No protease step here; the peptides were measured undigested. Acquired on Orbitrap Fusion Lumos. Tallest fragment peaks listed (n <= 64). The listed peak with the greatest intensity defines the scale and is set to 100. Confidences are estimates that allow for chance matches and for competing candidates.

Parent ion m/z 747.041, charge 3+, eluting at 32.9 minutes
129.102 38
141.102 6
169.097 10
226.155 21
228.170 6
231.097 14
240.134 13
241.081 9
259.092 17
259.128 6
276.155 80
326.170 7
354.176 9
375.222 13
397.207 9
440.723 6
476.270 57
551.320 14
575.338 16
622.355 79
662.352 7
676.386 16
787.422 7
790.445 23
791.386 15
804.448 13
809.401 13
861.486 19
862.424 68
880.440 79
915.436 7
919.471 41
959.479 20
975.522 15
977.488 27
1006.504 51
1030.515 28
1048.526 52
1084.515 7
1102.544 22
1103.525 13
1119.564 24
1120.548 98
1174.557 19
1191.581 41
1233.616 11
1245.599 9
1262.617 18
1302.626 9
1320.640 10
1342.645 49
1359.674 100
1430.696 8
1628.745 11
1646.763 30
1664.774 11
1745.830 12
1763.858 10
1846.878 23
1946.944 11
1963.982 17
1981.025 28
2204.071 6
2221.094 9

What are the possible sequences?
EEPKPVEAPAANSDQTVTVKE
Conf.: high
Lower-ranked matches: none in contention

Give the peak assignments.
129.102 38 none
141.102 6 int AP-CO
169.097 10 int AP
226.155 21 int PK
228.170 6 int VK
231.097 14 a2
240.134 13 int APA
241.081 9 b2-H2O
259.092 17 b2
259.128 6 y2-NH3
276.155 80 y2
326.170 7 int PVE
354.176 9 int PAAN
375.222 13 y3
397.207 9 int PVEA
440.723 6 b8^2
476.270 57 y4
551.320 14 int PKPVE
575.338 16 y5
622.355 79 int PKPVEA
662.352 7 b6-H2O
676.386 16 y6
787.422 7 y7-NH3
790.445 23 none
791.386 15 b7-H2O
804.448 13 y7
809.401 13 b7
861.486 19 none
862.424 68 b8-H2O
880.440 79 b8
915.436 7 none
919.471 41 y8
959.479 20 b9-H2O
975.522 15 none
977.488 27 b9
1006.504 51 y9
1030.515 28 b10-H2O
1048.526 52 b10
1084.515 7 none
1102.544 22 b11-NH3
1103.525 13 y10-NH3
1119.564 24 b11
1120.548 98 y10
1174.557 19 y11-NH3
1191.581 41 y11
1233.616 11 b12
1245.599 9 y12-NH3
1262.617 18 y12
1302.626 9 b13-H2O
1320.640 10 b13
1342.645 49 y13-NH3
1359.674 100 y13
1430.696 8 y14
1628.745 11 none
1646.763 30 b16-H2O
1664.774 11 b16
1745.830 12 b17-H2O
1763.858 10 b17
1846.878 23 b18-H2O
1946.944 11 b19-NH3
1963.982 17 none
1981.025 28 y19
2204.071 6 none
2221.094 9 none

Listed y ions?
y2, y3, y4, y5, y6, y7, y8, y9, y10, y11, y12, y13, y14 and y19.

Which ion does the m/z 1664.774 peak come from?
m/z: 1664.774 | Ion: b16 | Description: the first 16 residues (EEPKPVEAPAANSDQT), charge 1+